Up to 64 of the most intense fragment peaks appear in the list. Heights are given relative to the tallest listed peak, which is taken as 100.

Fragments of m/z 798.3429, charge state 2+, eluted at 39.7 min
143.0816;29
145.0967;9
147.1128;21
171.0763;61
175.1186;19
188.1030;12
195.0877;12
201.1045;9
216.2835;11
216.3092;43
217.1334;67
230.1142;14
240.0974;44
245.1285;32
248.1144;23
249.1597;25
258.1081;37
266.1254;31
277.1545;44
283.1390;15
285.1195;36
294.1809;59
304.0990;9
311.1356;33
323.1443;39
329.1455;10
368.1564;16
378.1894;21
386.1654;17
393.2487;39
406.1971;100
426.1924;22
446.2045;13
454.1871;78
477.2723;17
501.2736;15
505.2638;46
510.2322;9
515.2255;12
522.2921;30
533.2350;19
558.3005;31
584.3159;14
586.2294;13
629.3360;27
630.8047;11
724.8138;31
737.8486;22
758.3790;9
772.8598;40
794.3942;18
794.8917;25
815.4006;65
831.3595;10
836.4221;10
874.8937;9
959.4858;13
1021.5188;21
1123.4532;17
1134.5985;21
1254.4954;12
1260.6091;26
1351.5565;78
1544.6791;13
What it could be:
1. FPPMYEENSRDNP (confidence 90%)
Calculated monoisotopic mass: 1594.6722 Da
Error: -0.6 ppm
Bonds covered: 6 of 12
From protein: Secretogranin-2 (SCG2, P20616)
Taxon: Bos taurus
Neutral mass: 1594.671 Da
Residues whose order the peaks leave open: Y5-E6, E7-D11, N12-P13
Peaks accounted for:
217.1334  a2
230.1142  y2
245.1285  b2
724.8138  y12²⁺
831.3595  y7
1123.4532  y9
1254.4954  y10
1351.5565  y11

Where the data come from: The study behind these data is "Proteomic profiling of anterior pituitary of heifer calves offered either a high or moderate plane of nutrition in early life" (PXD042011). Source species: Bos taurus. Conditions of this sample: material: anterior pituitary; time: 21 weeks of age. Proteins were subjected to digestion with trypsin. MS instrument: Q Exactive HF | fragmentation: HCD.